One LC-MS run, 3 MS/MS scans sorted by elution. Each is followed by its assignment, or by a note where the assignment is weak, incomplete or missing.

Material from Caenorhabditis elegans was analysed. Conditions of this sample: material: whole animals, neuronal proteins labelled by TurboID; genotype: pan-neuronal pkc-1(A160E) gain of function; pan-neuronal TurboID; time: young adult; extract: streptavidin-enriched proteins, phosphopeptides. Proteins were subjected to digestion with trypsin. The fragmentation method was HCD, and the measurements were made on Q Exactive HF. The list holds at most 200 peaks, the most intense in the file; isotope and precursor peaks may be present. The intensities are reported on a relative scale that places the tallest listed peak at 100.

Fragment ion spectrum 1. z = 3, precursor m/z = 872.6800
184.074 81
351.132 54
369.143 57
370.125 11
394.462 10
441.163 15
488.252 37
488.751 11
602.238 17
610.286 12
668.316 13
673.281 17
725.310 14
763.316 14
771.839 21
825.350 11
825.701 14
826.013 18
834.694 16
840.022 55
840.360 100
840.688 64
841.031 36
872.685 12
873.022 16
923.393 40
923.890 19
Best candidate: KNEDDAPETS(+79.97)DDEDQRAETAGSR
Match probability: 45%
Other contenders: KNEDDAPET(+79.97)SDDEDQRAETAGSR (confidence 10%)
Same sequence; the site is what is uncertain.
Measured neutral mass: 2615.018 Da
Peak labels (first sequence): [(840.360, "p-98^3+ iso1"), (840.688, "p-98^3+ iso2"), (840.022, "p-98^3+"), (923.393, "y17-98^2+"), (488.252, "y9^2+"), (923.890, "y17-98^2+ iso1"), (602.238, "b5"), (673.281, "b6"), (873.022, "p^3+ iso1"), (725.310, "y13^2+"), (872.685, "p^3+"), (610.286, "y11^2+"), (488.751, "y9^2+ iso1")]

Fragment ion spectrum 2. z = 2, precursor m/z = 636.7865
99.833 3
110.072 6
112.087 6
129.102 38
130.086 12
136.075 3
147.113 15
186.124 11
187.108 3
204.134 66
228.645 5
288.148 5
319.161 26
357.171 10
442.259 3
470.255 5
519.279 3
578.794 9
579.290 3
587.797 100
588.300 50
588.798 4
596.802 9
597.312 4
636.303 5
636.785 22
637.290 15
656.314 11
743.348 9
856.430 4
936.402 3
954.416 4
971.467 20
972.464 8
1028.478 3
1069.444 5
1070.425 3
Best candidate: RMS(+79.97)IGESIDGK
Match probability: 99%
Chemical formula: C48H86N15O21PS
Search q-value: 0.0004
Measured neutral mass: 1271.558 Da
Peak labels: [(587.797, "p-98^2+"), (204.134, "y2"), (588.300, "p-98^2+ iso1"), (129.102, "y1-18"), (319.161, "y3"), (636.785, "p^2+"), (971.467, "b9-98"), (147.113, "y1"), (637.290, "p^2+ iso1"), (130.086, "y1-17"), (656.314, "b6-98"), (186.124, "y2-18"), (357.171, "b3-98"), (743.348, "b7-98"), (972.464, "b9-98 iso1"), (112.087, "immonium R-17"), (470.255, "b4-98"), (288.148, "b2"), (1069.444, "b9"), (954.416, "b8"), (856.430, "b8-98"), (588.798, "p-98^2+ iso2"), (519.279, "y5"), (187.108, "y2-17"), (1028.478, "b10-98"), (936.402, "b8-18")]

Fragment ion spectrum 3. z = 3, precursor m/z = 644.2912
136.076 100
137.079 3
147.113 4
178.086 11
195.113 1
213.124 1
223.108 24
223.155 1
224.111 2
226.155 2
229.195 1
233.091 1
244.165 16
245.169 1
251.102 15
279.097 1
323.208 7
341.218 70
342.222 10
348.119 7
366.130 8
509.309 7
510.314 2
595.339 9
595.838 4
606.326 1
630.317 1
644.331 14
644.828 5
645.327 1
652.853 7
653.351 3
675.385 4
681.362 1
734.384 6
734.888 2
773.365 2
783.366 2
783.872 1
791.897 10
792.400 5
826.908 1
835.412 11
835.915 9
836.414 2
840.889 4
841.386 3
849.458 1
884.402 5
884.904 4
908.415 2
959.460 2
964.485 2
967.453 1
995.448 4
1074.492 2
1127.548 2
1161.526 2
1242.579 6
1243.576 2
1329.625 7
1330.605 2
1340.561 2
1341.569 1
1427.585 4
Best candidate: YSDYDGTSRLPS(+79.97)PAPPK
Match probability: 98%
Chemical formula: C82H124N21O31P
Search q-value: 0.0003
Measured neutral mass: 1929.852 Da
Peak labels: [(136.076, "immonium Y"), (341.218, "y3"), (223.108, "a2"), (244.165, "y2"), (251.102, "b2"), (835.412, "y16-98^2+"), (791.897, "y15-98^2+"), (342.222, "y3 iso1"), (595.339, "y12-98^2+"), (835.915, "y16-98^2+ iso1"), (366.130, "b3"), (323.208, "y3-18"), (509.309, "y5"), (348.119, "b3-18"), (652.853, "y13-98^2+"), (734.384, "y14-98^2+"), (792.400, "y15-98^2+ iso1"), (884.402, "y16^2+"), (884.904, "y16^2+ iso1"), (675.385, "y7-98"), (840.889, "y15^2+"), (595.838, "y12-98^2+ iso1"), (147.113, "y1"), (137.079, "immonium Y iso1"), (653.351, "y13-98^2+ iso1"), (841.386, "y15^2+ iso1"), (783.366, "y14^2+"), (836.414, "y16-98^2+ iso2"), (224.111, "a2 iso1"), (226.155, "y2-18"), (773.365, "y7"), (510.314, "y5 iso1"), (734.888, "y14-98^2+ iso1"), (195.113, "internal PP"), (233.091, "b2-18"), (279.097, "internal DY"), (245.169, "y2 iso1"), (783.872, "y14^2+ iso1")]